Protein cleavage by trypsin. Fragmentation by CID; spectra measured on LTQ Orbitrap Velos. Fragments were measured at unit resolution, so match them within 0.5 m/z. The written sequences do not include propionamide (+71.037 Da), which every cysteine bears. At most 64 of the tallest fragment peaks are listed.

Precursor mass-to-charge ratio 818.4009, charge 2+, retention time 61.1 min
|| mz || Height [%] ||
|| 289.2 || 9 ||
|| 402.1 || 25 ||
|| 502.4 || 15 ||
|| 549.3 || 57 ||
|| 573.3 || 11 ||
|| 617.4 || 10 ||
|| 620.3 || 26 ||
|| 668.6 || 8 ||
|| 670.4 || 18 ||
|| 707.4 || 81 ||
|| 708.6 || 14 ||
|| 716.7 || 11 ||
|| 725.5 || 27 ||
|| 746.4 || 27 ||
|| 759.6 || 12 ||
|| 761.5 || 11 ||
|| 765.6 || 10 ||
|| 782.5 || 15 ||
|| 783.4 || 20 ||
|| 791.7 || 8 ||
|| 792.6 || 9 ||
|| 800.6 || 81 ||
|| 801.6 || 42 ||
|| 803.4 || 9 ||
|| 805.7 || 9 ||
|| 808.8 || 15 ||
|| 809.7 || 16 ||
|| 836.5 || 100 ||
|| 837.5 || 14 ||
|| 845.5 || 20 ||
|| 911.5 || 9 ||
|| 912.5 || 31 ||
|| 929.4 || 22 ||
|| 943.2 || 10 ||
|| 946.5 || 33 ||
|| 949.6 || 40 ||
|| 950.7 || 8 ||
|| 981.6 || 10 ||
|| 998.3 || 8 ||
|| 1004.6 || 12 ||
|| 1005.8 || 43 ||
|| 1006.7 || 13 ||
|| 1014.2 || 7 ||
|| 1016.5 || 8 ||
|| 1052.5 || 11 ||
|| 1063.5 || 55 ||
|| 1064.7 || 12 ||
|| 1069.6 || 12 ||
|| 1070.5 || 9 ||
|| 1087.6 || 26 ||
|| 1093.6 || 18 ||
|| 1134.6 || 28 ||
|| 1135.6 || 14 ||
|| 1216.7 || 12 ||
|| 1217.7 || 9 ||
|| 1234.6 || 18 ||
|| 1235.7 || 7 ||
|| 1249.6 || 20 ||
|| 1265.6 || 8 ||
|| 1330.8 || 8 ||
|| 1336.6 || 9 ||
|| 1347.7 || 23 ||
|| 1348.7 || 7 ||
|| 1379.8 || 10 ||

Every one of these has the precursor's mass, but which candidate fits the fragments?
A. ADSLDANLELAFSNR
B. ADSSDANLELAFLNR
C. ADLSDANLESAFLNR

C, that is, ADLSDANLESAFLNR. Matched b and y ions: 14 for A, 10 for B and 22 for C.

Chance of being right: 0.99
Explained peaks: y2 289.2 | y3 402.1 | y4 549.3 | y5 620.3 | y6 707.4 | y7 836.5 | y8 949.6 | y9 1063.5 | y10 1134.6 | y11 1249.6 | y12 1336.6 | y13++ 725.5 | b5 502.4 | b6 573.3 | b8 800.6 | b9 929.4 | b10 1016.5 | b11 1087.6 | b12 1234.6 | b13 1347.7 | b7-NH3 670.4 | b8-NH3 783.4 | b9-H2O 911.5 | b11-H2O 1069.6 | b12-H2O 1216.7 | b13-NH3 1330.8 | y6 isotope 708.6 | b8 isotope 801.6 | y7 isotope 837.5 | y8 isotope 950.7 | y9 isotope 1064.7 | b11-H2O isotope 1070.5 | y10 isotope 1135.6 | b12-H2O isotope 1217.7 | b12 isotope 1235.7 | b13 isotope 1348.7